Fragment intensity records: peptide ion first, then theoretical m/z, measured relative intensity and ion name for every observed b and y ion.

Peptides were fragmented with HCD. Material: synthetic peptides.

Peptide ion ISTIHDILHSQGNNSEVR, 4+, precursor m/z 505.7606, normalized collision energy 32
```
175.119[37] y(1)
201.123[40] b(2)
245.635[7] y(4) 2+
274.187[100] y(2)
403.230[66] y(3)
490.262[53] y(4)
535.929[39] y(14) 3+
564.263[25] y(10) 2+
573.624[10] y(15) 3+
604.305[26] y(5)
607.306[30] y(16) 3+
620.805[9] y(11) 2+
623.333[14] b(11) 2+
636.317[79] y(17) 3+
667.341[23] b(6)
677.347[9] y(12) 2+
708.865[44] b(13) 2+
718.348[13] y(6)
734.861[23] y(13) 2+
765.887[18] b(14) 2+
775.369[33] y(7)
780.425[29] b(7)
803.390[48] y(14) 2+
809.403[11] b(15) 2+
859.932[9] y(15) 2+
893.509[7] b(8)
903.428[13] y(8)
990.460[26] y(9)
1127.519[10] y(10)
```

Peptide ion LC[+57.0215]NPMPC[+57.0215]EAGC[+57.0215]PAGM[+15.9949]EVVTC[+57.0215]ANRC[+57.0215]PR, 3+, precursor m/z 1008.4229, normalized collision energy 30
```
272.172[2] y(2)
274.122[32] b(2)
388.165[21] b(3)
485.218[16] b(4)
517.735[2] y(8) 2+
616.258[6] b(5)
783.353[3] y(13) 2+
867.398[17] y(15) 2+
947.413[2] y(16) 2+
975.924[19] y(17) 2+
1011.442[16] y(18) 2+
1075.964[11] y(19) 2+
1155.979[6] y(20) 2+
1204.505[100] y(21) 2+
1270.026[7] y(22) 2+
1318.552[31] y(23) 2+
1375.573[10] y(24) 2+
1376.548[10] b(24) 2+
```

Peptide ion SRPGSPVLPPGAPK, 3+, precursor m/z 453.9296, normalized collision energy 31
```
147.113[18] y(1)
235.142[5] y(5) 2+
244.140[3] b(2)
244.166[18] y(2)
283.668[37] y(6) 2+
291.653[27] b(6) 2+
315.203[2] y(3)
372.224[4] y(4)
397.730[5] b(8) 2+
446.256[2] b(9) 2+
469.277[38] y(5)
485.247[34] b(5)
566.330[100] y(6)
582.299[2] b(6)
679.414[17] y(7)
681.368[70] b(7)
794.452[19] b(8)
```

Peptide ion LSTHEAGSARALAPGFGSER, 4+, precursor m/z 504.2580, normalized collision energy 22
```
175.119[2] y(1)
196.100[2] y(3) 2+
201.123[2] b(2)
224.611[9] y(4) 2+
284.640[1] b(5) 2+
298.145[24] y(5) 2+
304.162[4] y(2)
320.158[1] b(6) 2+
348.669[1] b(7) 2+
361.184[1] b(11) 3+
375.182[48] y(7) 2+
391.194[12] y(3)
398.879[2] b(12) 3+
410.701[2] y(8) 2+
422.558[6] b(13) 3+
439.230[1] b(4)
440.234[1] y(13) 3+
448.215[69] y(4)
454.909[1] b(14) 3+
473.916[7] b(15) 3+
502.762[1] y(10) 2+
505.754[1] b(10) 2+
522.939[2] b(16) 3+
541.273[2] b(11) 2+
541.946[2] b(17) 3+
568.273[2] b(5)
571.620[2] y(17) 3+
580.812[1] y(11) 2+
595.283[13] y(5)
597.815[13] b(12) 2+
605.303[10] y(18) 3+
613.971[1] b(19) 3+
616.331[1] y(12) 2+
633.333[100] b(13) 2+
634.314[44] y(19) 3+
639.310[1] b(6)
652.305[20] y(6)
659.847[1] y(13) 2+
688.357[3] y(14) 2+
710.371[88] b(15) 2+
723.876[1] y(15) 2+
749.358[3] y(7)
783.905[6] b(16) 2+
788.397[1] y(16) 2+
812.416[1] b(17) 2+
```

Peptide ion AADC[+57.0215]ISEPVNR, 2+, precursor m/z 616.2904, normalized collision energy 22
```
143.081[3] b(2)
175.119[3] y(1)
258.108[6] b(3)
289.162[5] y(2)
388.230[1] y(3)
407.725[1] y(7) 2+
418.139[15] b(4)
485.283[60] y(4)
487.740[10] y(8) 2+
531.223[28] b(5)
545.253[17] y(9) 2+
580.772[3] y(10) 2+
614.326[20] y(5)
618.255[8] b(6)
701.358[100] y(6)
747.298[14] b(7)
814.442[20] y(7)
844.351[1] b(8)
943.419[2] b(9)
974.472[6] y(8)
1057.462[1] b(10)
1089.499[5] y(9)
```

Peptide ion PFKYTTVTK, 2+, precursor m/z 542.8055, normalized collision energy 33
```
147.113[46] y(1)
245.128[61] b(2)
248.160[64] y(2)
347.229[12] y(3)
369.695[1] b(6) 2+
373.223[19] b(3)
419.229[3] b(7) 2+
420.745[23] y(7) 2+
448.277[18] y(4)
469.753[1] b(8) 2+
494.279[33] y(8) 2+
536.287[13] b(4)
549.324[37] y(5)
637.334[4] b(5)
712.388[96] y(6)
738.382[6] b(6)
837.451[10] b(7)
840.483[100] y(7)
938.498[3] b(8)
987.551[47] y(8)
```

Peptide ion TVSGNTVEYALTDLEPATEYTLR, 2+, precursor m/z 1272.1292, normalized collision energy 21
```
175.119[8] y(1)
201.123[1] b(2)
288.203[3] y(2)
389.251[6] y(3)
459.220[5] b(5)
552.314[9] y(4)
560.267[3] b(6)
659.336[6] b(7)
681.357[6] y(5)
782.404[5] y(6)
788.378[8] b(8)
853.441[2] y(7)
950.494[100] y(8)
1022.479[9] b(10)
1079.537[28] y(9)
1128.555[1] y(20) 2+
1135.563[10] b(11)
1172.071[6] y(21) 2+
1192.621[12] y(10)
1236.611[7] b(12)
1307.648[18] y(11)
1351.638[7] b(13)
1408.695[23] y(12)
1464.722[6] b(14)
1521.780[13] y(13)
1592.817[11] y(14)
1593.764[24] b(15)
1755.880[5] y(15)
1761.854[1] b(17)
1862.902[1] b(18)
1884.923[6] y(16)
1983.991[2] y(17)
1991.944[1] b(19)
```

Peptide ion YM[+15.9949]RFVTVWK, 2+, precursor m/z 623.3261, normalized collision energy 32
```
147.113[100] y(1)
333.192[81] y(2)
432.261[11] y(3)
467.207[7] b(3)
533.308[5] y(4)
550.273[8] b(8) 2+
614.276[37] b(4)
713.344[5] b(5)
779.445[5] y(6)
814.392[21] b(6)
913.460[66] b(7)
935.546[5] y(7)
1082.582[5] y(8)
1099.539[28] b(8)
```